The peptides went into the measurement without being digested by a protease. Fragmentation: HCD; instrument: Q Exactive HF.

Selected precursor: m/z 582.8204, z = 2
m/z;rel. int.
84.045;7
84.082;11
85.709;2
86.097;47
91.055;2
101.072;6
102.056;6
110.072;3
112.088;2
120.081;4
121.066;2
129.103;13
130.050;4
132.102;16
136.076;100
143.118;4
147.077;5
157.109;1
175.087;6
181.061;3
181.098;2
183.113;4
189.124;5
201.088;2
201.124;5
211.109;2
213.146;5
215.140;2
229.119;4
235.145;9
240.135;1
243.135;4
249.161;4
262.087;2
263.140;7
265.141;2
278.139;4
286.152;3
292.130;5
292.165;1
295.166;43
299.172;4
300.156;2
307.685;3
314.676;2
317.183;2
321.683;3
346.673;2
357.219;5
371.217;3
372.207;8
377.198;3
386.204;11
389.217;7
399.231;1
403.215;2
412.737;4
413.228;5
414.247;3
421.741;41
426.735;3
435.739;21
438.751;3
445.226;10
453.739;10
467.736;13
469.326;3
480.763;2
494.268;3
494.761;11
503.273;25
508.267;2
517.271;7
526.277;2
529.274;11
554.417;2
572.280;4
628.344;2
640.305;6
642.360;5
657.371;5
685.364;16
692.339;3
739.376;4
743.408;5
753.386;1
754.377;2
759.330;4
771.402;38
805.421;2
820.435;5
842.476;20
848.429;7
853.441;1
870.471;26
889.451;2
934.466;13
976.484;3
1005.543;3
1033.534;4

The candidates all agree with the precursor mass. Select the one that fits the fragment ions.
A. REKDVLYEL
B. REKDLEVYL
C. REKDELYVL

B, namely REKDLEVYL.

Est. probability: 0.99
Assigned peaks:
y1: 132.10
y2: 295.17
b2: 286.15
b3: 414.25
b4: 529.27
b4(2+): 265.14
b5: 642.36
b5(2+): 321.68
b6: 771.40
b6(2+): 386.20
b7: 870.47
b7(2+): 435.74
b8: 1033.53
b8(2+): 517.27
b6-H2O: 753.39
b6-NH3: 754.38
b6-H2O(2+): 377.20
b7-NH3: 853.44
b7-H2O(2+): 426.74
b8-H2O(2+): 508.27
a6: 743.41
a7: 842.48
a8: 1005.54
DL-CO internal: 201.12
LE-CO internal: 215.14
DL internal: 229.12
VY-CO internal: 235.15
LE internal: 243.14
VY internal: 263.14
immonium E-H2O: 84.05
immonium K-NH3: 84.08
immonium L/I: 86.10
immonium E: 102.06
immonium R-NH3: 112.09
immonium Y: 136.08
Further peaks fit a co-eluting peptide: REAGASLYQGL [z=2] - y2 189.12, y3 317.18, b6 572.28, b7 685.36, b8 848.43, b9 976.48